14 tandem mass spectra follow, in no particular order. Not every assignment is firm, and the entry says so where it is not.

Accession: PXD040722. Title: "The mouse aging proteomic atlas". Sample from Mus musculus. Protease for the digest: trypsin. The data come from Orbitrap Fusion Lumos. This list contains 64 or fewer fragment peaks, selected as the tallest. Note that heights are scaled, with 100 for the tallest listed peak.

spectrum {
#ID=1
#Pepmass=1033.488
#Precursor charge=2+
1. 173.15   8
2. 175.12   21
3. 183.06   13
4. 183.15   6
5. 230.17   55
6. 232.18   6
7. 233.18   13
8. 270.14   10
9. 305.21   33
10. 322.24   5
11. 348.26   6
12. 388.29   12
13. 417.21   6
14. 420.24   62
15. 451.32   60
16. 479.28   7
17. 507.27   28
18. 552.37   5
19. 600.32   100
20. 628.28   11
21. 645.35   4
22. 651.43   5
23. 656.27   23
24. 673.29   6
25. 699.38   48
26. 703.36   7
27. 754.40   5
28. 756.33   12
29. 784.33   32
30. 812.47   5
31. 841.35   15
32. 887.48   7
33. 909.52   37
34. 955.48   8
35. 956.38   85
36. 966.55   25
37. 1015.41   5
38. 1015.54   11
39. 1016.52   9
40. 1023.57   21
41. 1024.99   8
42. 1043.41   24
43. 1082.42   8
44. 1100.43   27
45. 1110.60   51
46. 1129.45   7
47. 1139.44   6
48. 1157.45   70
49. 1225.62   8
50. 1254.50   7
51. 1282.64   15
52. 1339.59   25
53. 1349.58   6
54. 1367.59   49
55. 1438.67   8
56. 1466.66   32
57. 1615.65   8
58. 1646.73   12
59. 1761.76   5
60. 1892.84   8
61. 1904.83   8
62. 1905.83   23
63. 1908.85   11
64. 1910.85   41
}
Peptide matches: {"[+304.2071]-DSC[+45.9877]QGDSGGPLVC[+45.9877]K[+304.2071]": "strong"}
Fragment assignments:
y1	451.32
y2	600.32
y3	699.38
y4	812.47
y5	909.52
y6	966.55
y7	1023.57
y8	1110.60
y9	1225.62
y10	1282.64
y13	1646.73
b1	420.24
b2	507.27
b3	656.27
b4	784.33
b5	841.35
b6	956.38
b7	1043.41
b8	1100.43
b9	1157.45
b10	1254.50
b11	1367.59
b12	1466.66
b13	1615.65
b8-H2O	1082.42
b9-H2O	1139.44
b11-H2O	1349.58
a2	479.28
a3	628.28
a4	756.33
a7	1015.41
a9	1129.45
a11	1339.59
a12	1438.67
tag ion	305.21

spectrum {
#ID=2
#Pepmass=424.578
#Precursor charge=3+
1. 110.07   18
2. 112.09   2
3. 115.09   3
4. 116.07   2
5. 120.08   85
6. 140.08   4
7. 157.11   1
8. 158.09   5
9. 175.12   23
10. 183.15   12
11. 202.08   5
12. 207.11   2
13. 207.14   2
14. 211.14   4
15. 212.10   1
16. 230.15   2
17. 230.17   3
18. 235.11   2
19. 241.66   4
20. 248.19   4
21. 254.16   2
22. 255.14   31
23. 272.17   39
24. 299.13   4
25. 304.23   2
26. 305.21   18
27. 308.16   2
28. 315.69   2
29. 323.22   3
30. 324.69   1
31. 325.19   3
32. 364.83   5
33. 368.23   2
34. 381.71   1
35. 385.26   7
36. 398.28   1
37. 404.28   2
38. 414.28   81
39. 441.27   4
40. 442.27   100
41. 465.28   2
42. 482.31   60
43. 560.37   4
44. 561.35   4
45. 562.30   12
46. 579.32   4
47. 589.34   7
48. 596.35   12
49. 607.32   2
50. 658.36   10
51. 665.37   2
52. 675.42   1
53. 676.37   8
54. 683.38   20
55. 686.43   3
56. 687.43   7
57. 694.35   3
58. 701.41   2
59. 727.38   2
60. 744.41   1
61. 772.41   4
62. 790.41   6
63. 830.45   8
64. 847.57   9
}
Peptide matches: {"[TMTpro]-HFSNPIPR": "very strong"}
Fragment assignments:
y1	175.12
y2	272.17
y3	385.26
y4	482.31
y4++	241.66
y5	596.35
y6	683.38
y7	830.45
b1	442.27
b2	589.34
b3	676.37
b4	790.41
y1-H2O	157.11
y1-NH3	158.09
y2-H2O	254.16
y2-NH3	255.14
y3-NH3	368.23
y4-NH3	465.28
y5-NH3	579.32
y6-H2O	665.37
b3-H2O	658.36
b4-H2O	772.41
a1	414.28
a2	561.35
PI-CO internal	183.15
SN internal	202.08
FS-CO internal	207.11
PI internal	211.14
NP internal	212.10
FS internal	235.11
SNP internal	299.13
NPI internal	325.19
imm H	110.07
imm R-NH3	112.09
imm F	120.08
tag ion	305.21

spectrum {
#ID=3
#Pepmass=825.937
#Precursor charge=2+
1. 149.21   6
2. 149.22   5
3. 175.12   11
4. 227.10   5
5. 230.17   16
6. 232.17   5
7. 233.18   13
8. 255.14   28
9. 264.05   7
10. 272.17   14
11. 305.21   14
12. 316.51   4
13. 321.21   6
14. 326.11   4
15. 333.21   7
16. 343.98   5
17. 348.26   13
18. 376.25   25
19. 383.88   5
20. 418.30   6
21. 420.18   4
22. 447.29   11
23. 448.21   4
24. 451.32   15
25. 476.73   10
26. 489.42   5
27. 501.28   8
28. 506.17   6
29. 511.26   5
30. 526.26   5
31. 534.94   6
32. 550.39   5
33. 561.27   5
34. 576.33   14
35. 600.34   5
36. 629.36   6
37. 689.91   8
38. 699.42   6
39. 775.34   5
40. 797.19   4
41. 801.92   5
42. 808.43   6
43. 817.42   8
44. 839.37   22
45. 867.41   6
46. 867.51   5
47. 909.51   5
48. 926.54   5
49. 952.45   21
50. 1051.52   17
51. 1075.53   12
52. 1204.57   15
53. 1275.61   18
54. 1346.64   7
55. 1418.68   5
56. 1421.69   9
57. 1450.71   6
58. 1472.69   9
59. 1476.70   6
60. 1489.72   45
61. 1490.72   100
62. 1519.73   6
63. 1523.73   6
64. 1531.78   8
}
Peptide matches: {"[+304.2071]-AAEC[+45.9877]NIVVTQPR": "strong"}
Fragment assignments:
y1	175.12
y2	272.17
y4	501.28
y5	600.34
y6	699.42
y8	926.54
y9	1075.53
y10	1204.57
y11	1275.61
b1	376.25
b2	447.29
b3	576.33
b5	839.37
b6	952.45
b7	1051.52
y2-NH3	255.14
y8-NH3	909.51
a1	348.26
precursor-NH3++	817.42
EC[+45.9877]NI internal	506.17
tag ion	305.21

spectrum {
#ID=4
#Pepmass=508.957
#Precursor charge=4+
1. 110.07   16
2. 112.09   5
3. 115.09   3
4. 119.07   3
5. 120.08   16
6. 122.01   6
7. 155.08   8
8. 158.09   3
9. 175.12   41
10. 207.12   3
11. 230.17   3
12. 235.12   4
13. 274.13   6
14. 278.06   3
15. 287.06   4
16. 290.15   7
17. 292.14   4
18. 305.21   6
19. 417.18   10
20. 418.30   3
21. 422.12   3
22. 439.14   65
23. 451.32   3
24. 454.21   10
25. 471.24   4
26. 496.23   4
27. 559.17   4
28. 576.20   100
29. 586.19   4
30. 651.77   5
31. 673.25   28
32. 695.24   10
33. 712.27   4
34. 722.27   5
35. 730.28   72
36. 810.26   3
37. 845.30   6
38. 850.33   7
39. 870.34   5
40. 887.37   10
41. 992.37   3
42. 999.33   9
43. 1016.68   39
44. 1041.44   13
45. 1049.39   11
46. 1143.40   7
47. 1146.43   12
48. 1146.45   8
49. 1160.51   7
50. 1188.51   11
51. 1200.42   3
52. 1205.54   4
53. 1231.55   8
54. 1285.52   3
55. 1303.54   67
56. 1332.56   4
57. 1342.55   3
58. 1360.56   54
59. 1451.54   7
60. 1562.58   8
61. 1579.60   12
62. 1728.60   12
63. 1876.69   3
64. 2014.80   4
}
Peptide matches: {"[+304.2071]-C[+45.9877]QC[+45.9877]RPGFDGPHC[+45.9877]DR": "strong"}
Fragment assignments:
y1	175.12
y2	290.15
y3	439.14
y4	576.20
y5	673.25
y6	730.28
y7	845.30
y8	992.37
y9	1049.39
y10	1146.45
y11++	651.77
y12	1451.54
y13	1579.60
b1	454.21
b4	887.37
b6	1041.44
b7	1188.51
b8	1303.54
b9	1360.56
y1-NH3	158.09
y3-NH3	422.12
y4-NH3	559.17
y6-H2O	712.27
y13-NH3	1562.58
b4-NH3	870.34
b8-H2O	1285.52
b9-H2O	1342.55
a7	1160.51
a9	1332.56
PG internal	155.08
PH-CO internal	207.12
PH internal	235.12
QC[+45.9877] internal	278.06
HC[+45.9877] internal	287.06
GPH internal	292.14
PGFD internal	417.18
imm H	110.07
imm R-NH3	112.09
tag ion	305.21

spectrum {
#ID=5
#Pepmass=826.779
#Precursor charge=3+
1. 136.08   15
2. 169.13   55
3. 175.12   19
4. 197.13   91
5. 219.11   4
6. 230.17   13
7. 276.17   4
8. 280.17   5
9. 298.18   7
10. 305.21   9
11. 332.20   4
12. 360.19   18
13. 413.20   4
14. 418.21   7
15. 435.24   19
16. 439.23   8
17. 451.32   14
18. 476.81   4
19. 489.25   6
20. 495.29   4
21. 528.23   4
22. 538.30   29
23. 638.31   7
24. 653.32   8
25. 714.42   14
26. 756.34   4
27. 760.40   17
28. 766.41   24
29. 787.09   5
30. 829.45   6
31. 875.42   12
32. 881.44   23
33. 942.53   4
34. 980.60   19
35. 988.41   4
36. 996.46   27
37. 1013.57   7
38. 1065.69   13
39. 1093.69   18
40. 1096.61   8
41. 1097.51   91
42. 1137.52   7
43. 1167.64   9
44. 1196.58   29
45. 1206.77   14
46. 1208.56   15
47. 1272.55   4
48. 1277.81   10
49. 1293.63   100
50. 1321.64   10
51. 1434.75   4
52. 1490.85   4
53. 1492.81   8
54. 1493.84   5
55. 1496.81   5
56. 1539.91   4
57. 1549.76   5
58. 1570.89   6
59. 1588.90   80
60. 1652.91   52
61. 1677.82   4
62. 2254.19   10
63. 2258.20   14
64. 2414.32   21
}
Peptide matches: {"[TMTpro]-K[TMTpro]ENIIAFDDM[Oxidation]IEPYR": "strong"}
Fragment assignments:
y1	175.12
y3	435.24
y10	1272.55
b3	980.60
b4	1093.69
b5	1206.77
b6	1277.81
b8	1539.91
y3-NH3	418.21
y6-CH4SO	760.40
y7-CH4SO	875.42
y9-CH4SO	1137.52
y10-CH4SO	1208.56
y11-CH4SO	1321.64
y14-CH4SO	1677.82
a4	1065.69
imm Y	136.08
tag ion	305.21

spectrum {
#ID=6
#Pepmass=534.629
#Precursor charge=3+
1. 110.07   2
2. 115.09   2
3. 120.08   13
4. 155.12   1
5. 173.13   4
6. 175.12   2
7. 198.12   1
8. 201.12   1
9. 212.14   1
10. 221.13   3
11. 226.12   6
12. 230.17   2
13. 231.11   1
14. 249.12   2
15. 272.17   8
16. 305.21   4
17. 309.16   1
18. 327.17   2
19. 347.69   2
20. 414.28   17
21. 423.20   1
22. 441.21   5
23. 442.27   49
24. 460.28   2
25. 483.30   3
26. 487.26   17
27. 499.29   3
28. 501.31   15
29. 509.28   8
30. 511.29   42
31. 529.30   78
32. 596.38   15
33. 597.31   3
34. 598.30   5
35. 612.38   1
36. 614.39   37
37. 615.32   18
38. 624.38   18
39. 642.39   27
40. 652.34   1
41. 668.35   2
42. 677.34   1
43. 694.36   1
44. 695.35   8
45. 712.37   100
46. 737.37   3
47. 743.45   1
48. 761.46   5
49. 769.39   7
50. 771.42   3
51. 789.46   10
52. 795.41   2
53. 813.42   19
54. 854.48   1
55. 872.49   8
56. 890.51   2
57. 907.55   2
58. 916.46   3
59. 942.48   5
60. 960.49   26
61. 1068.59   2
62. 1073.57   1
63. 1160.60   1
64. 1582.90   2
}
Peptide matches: {"[TMTpro]-HSIFTPQTNPR": "very strong"}
Fragment assignments:
y1	175.12
y2	272.17
y4	487.26
y5	615.32
y6	712.37
y7	813.42
y8	960.49
y9	1073.57
y10	1160.60
b1	442.27
b2	529.30
b3	642.39
b4	789.46
b5	890.51
y5-H2O	597.31
y5-NH3	598.30
y6-H2O	694.36
y6-NH3	695.35
y6-H2O++	347.69
y7-H2O	795.41
y8-H2O	942.48
b2-H2O	511.29
b3-H2O	624.38
b5-H2O	872.49
a1	414.28
a2	501.31
a3	614.39
a4	761.46
SI-CO internal	173.13
PQ-CO internal	198.12
SI internal	201.12
FT-CO internal	221.13
PQ internal	226.12
FT-H2O internal	231.11
FT internal	249.12
TPQ-H2O internal	309.16
TPQ internal	327.17
PQTN internal	441.21
imm H	110.07
imm F	120.08
tag ion	305.21

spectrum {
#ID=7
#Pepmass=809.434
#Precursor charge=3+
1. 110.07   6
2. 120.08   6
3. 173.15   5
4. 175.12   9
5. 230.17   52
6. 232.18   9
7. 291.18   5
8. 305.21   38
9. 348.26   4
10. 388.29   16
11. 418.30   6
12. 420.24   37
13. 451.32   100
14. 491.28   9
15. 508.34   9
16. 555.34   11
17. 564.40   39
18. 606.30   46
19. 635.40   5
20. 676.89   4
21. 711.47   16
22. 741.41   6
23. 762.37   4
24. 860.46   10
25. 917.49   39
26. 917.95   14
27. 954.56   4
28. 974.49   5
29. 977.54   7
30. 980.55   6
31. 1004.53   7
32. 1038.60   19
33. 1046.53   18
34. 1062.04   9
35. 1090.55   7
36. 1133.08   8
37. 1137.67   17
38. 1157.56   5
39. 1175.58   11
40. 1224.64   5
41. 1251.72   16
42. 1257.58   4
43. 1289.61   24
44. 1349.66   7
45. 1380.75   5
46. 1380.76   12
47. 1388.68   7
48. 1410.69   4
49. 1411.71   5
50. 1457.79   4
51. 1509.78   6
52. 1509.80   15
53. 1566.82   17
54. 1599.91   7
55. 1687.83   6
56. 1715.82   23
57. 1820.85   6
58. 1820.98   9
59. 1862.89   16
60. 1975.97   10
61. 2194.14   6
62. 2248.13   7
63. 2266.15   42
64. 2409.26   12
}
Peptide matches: {"[+304.2071]-DADK[+304.2071]VNEEGC[+45.9877]FIK[+304.2071]": "strong"}
Fragment assignments:
y1	451.32
y2	564.40
y3	711.47
y4	860.46
y5	917.49
y6	1046.53
y7	1175.58
y8	1289.61
y9	1388.68
y10	1820.98
b1	420.24
b2	491.28
b3	606.30
b4	1038.60
b5	1137.67
b6	1251.72
b7	1380.76
b8	1509.80
b9	1566.82
b10	1715.82
b11	1862.89
b12	1975.97
y7-H2O	1157.56
a10	1687.83
imm F	120.08
tag ion	305.21

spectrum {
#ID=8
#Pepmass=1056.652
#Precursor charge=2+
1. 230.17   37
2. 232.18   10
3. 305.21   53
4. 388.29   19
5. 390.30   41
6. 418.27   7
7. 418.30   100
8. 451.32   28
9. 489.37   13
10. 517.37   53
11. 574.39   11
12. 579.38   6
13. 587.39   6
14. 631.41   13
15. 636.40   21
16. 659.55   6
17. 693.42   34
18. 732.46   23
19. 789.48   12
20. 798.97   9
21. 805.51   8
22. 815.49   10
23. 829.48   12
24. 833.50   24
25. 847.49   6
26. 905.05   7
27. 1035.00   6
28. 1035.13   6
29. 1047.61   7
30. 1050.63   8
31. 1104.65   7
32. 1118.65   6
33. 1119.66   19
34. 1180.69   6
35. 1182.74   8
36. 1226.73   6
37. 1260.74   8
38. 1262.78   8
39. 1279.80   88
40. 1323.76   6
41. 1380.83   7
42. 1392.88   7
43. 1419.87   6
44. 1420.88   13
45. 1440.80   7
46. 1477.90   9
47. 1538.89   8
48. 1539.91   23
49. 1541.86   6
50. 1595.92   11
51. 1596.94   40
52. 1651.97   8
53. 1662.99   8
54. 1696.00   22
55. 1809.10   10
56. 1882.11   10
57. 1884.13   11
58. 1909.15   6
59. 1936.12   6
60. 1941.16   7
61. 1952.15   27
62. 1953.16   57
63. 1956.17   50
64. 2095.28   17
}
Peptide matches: {"[TMTpro]-LVGGTTPGK[TMTpro]GGQK[TMTpro]": "very strong"}
Fragment assignments:
y1	451.32
y2	579.38
y3	636.40
y4	693.42
y6	1182.74
y7	1279.80
y8	1380.83
y11	1595.92
b1	418.30
b2	517.37
b3	574.39
b4	631.41
b5	732.46
b6	833.50
b9	1419.87
b6-H2O	815.49
a1	390.30
a2	489.37
a6	805.51
PGK[TMTpro]GGQ internal	829.48
tag ion	305.21

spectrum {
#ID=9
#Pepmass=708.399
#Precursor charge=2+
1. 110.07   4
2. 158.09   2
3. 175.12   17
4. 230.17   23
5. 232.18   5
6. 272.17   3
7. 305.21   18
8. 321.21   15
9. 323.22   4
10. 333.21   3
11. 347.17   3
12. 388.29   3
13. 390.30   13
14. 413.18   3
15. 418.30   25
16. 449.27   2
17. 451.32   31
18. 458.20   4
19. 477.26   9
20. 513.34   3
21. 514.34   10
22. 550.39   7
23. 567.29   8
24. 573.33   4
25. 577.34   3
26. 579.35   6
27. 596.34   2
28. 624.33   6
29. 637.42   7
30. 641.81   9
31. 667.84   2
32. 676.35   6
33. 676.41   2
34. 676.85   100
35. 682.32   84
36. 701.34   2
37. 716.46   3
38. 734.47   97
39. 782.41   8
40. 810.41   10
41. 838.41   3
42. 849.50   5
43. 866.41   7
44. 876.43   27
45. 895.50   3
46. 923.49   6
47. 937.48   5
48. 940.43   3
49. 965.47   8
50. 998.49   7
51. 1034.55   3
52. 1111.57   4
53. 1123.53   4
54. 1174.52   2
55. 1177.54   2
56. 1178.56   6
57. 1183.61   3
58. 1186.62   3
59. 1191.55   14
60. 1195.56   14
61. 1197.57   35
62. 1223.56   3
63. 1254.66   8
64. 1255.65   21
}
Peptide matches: {"[+304.2071]-LC[+45.9877]DPSVK[+304.2071]": "weak", "[+304.2071]-IC[+45.9877]DPSVK[+304.2071]": "very weak"}
These differ only by I and L, which have the same mass.
Fragment assignments (first sequence):
y1	451.32
y2	550.39
y3	637.42
y4	734.47
y5	849.50
y6	998.49
b1	418.30
b2	567.29
b3	682.32
b5	866.41
b6	965.47
y4-H2O	716.46
a1	390.30
a5	838.41
a6	937.48
tag ion	305.21

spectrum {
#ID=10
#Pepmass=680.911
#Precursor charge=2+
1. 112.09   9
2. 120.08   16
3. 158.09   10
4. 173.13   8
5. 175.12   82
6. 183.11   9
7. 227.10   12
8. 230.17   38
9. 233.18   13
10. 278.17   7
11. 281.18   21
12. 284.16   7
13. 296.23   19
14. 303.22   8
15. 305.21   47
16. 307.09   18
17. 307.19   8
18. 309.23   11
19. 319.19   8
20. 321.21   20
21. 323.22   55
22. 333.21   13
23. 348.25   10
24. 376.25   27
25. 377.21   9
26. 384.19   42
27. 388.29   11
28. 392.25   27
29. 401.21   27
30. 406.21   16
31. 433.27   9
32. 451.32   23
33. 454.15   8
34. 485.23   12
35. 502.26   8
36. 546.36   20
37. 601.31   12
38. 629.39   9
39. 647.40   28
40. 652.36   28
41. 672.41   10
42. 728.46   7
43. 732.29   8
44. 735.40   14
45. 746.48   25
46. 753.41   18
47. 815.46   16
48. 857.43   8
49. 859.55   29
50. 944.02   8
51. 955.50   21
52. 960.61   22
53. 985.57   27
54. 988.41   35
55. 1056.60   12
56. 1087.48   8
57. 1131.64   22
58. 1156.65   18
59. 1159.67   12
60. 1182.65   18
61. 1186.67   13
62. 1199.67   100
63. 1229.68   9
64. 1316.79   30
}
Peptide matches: {"[TMTpro]-AGLTVITPER": "very strong"}
Fragment assignments:
y1	175.12
y3	401.21
y4	502.26
y7	815.46
y9	985.57
b1	376.25
b2	433.27
b3	546.36
b4	647.40
b5	746.48
b6	859.55
b7	960.61
y1-NH3	158.09
y3-NH3	384.19
y4-NH3	485.23
b4-H2O	629.39
b5-H2O	728.46
a1	348.25
imm R-NH3	112.09
tag ion	305.21

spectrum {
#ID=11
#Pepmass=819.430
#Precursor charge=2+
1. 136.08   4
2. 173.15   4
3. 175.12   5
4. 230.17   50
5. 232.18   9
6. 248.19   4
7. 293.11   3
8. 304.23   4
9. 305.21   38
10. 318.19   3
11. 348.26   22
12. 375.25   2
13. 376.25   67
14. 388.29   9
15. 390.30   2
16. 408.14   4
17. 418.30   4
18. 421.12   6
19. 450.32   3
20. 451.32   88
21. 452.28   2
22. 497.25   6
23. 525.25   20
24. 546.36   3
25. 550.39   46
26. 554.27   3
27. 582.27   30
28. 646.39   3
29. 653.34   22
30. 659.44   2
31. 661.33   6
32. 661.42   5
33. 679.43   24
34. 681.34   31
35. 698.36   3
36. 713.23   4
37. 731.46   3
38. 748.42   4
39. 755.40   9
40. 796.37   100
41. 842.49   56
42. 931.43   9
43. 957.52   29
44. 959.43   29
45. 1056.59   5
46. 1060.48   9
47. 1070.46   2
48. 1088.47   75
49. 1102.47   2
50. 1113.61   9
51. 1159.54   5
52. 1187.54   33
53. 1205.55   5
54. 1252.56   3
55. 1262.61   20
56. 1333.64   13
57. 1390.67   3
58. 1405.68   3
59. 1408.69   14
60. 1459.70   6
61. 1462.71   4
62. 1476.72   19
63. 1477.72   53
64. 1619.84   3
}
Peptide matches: {"[+304.2071]-AC[+45.9877]GVDYEVK[+304.2071]": "strong"}
Fragment assignments:
y1	451.32
y2	550.39
y3	679.43
y4	842.49
y5	957.52
y6	1056.59
y7	1113.61
y8	1262.61
b1	376.25
b2	525.25
b3	582.27
b4	681.34
b5	796.37
b6	959.43
b7	1088.47
b8	1187.54
y3-H2O	661.42
b7-H2O	1070.46
a1	348.26
a2	497.25
a3	554.27
a4	653.34
a6	931.43
a7	1060.48
a8	1159.54
YE internal	293.11
DYE internal	408.14
C[+45.9877]GVD internal	421.12
imm Y	136.08
tag ion	305.21

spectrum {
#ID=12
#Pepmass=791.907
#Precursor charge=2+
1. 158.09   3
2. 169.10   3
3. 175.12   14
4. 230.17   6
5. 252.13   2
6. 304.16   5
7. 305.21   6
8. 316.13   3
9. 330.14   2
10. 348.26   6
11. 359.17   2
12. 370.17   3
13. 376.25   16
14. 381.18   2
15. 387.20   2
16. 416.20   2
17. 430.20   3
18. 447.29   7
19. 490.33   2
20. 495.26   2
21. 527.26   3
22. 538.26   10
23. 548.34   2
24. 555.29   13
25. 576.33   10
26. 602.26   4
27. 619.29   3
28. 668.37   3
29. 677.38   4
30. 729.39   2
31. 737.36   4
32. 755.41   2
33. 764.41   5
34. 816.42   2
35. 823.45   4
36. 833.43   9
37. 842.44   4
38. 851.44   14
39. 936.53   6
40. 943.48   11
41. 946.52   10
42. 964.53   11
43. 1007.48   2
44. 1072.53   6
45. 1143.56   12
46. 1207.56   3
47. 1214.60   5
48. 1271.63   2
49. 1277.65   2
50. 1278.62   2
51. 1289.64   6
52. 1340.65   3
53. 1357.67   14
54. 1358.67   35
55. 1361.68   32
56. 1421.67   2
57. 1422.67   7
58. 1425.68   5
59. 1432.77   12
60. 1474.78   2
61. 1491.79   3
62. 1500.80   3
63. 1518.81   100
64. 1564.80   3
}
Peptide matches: {"[TMTpro]-AAETSSIPAM[Oxidation]ER": "very strong"}
Fragment assignments:
y1	175.12
y2	304.16
y5	619.29
y9	1007.48
y11	1207.56
b1	376.25
b2	447.29
b3	576.33
b4	677.38
b5	764.41
b6	851.44
b7	964.53
y1-NH3	158.09
y3-CH4SO	387.20
y5-CH4SO	555.29
y5-NH3	602.26
y6-CH4SO	668.37
y7-CH4SO	755.41
y8-CH4SO	842.44
y9-CH4SO	943.48
y10-CH4SO	1072.53
y11-CH4SO	1143.56
b6-H2O	833.43
b7-H2O	946.52
a1	348.26
a3	548.34
a6	823.45
a7	936.53
PAM[Oxidation] internal	316.13
tag ion	305.21

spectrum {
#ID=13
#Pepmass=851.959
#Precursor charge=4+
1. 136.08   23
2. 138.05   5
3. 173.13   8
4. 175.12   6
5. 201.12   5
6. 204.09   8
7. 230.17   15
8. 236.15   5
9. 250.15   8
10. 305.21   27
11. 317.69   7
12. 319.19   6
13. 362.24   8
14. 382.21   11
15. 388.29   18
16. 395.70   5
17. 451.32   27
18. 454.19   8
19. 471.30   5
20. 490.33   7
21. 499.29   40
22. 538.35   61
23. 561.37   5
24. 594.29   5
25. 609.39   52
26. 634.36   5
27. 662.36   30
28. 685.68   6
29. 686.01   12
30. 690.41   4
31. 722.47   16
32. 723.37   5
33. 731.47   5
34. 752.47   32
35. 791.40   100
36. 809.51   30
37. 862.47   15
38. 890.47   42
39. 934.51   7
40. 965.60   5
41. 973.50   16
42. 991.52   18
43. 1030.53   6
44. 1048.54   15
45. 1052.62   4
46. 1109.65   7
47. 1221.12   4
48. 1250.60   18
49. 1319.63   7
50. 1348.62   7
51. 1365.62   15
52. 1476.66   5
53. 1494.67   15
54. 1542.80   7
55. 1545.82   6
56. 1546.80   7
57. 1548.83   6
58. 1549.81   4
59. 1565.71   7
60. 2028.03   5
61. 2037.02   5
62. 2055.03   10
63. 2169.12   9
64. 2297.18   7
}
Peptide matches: {"[TMTpro]-GHYEVTGSDDEAGK[TMTpro]LQGSGVSLASK[TMTpro]": "very strong"}
Fragment assignments:
y1	451.32
y2	538.35
y3	609.39
y4	722.47
y5	809.51
y7	965.60
y8	1052.62
y9	1109.65
b1	362.24
b2	499.29
b2++	250.15
b3	662.36
b4	791.40
b5	890.47
b6	991.52
b7	1048.54
b9	1250.60
b10	1365.62
b11	1494.67
b12	1565.71
b14	2055.03
b14+++	685.68
b15+++	723.37
b6-H2O	973.50
b7-H2O	1030.53
b11-H2O	1476.66
b14-H2O	2037.02
a2	471.30
a3	634.36
a5	862.47
VT-CO internal	173.13
VT internal	201.12
GK[TMTpro] internal	490.33
AGK[TMTpro] internal	561.37
EAGK[TMTpro] internal	690.41
GK[TMTpro]LQ internal	731.47
imm Y	136.08
tag ion	305.21
b14+++ M+1	686.01

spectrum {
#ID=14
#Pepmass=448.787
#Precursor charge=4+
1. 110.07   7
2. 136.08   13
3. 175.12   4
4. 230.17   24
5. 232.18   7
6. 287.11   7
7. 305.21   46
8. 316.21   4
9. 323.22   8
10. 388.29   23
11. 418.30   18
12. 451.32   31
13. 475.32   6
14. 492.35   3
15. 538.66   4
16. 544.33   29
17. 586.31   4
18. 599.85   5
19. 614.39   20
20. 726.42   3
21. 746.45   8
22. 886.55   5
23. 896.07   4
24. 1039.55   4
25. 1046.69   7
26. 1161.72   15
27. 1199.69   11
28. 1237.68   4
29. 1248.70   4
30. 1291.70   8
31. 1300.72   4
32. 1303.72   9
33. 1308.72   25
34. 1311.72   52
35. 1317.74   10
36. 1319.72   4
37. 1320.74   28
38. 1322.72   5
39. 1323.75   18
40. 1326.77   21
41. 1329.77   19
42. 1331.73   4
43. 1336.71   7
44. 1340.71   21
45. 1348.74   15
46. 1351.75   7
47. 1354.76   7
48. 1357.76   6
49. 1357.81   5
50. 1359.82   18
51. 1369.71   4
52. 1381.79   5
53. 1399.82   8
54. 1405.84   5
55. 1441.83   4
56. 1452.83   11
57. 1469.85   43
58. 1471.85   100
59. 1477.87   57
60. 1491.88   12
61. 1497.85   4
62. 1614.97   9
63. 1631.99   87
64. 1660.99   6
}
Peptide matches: {"[TMTpro]-LGRDK[TMTpro]YK[TMTpro]": "strong"}
Fragment assignments:
y1	451.32
y2	614.39
y3	1046.69
y4	1161.72
b1	418.30
b2	475.32
b3++	316.21
b4	746.45
y6-NH3	1357.81
imm Y	136.08
tag ion	305.21